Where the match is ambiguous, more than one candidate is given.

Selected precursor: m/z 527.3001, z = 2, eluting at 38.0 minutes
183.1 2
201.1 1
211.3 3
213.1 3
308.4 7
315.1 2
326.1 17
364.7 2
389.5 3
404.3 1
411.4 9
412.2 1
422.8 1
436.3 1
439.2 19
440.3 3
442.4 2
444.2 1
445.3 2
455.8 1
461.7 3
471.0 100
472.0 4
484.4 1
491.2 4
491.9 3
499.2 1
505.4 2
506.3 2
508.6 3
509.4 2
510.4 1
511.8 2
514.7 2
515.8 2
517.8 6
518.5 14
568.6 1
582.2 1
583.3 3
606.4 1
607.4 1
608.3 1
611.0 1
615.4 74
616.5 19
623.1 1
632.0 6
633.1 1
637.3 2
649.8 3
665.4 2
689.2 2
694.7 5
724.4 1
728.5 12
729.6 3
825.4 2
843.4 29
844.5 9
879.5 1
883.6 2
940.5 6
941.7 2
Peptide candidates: {"LPDLPETIR": 0.99}
Formula: C47H80N12O15
Cleavages seen: 5 of 8
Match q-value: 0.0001
Measured neutral mass: 1052.586 Da
Fragment annotation: a2 183.1; b2 211.3; b3 326.1; y3 389.5; a4 411.4; b4 439.2; b4 13C 440.3; y8++ 471.0; y5 615.4; y5 13C 616.5; y6 728.5; y6 13C 729.6; y7 843.4; y7 13C 844.5; y8 940.5; y8 13C 941.7

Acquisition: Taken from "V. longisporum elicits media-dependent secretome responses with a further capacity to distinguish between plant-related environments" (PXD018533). Biological source: Verticillium longisporum. Conditions of this sample: strain: Vl43; material: culture supernatant (exoproteome); medium: simulated xylem medium; time: 4 days in test medium after 4 days pre-culture. Digestion of the proteins employed trypsin. Data were collected with CID fragmentation on LTQ Orbitrap Velos. Expect fragment mass errors of up to 0.5 m/z.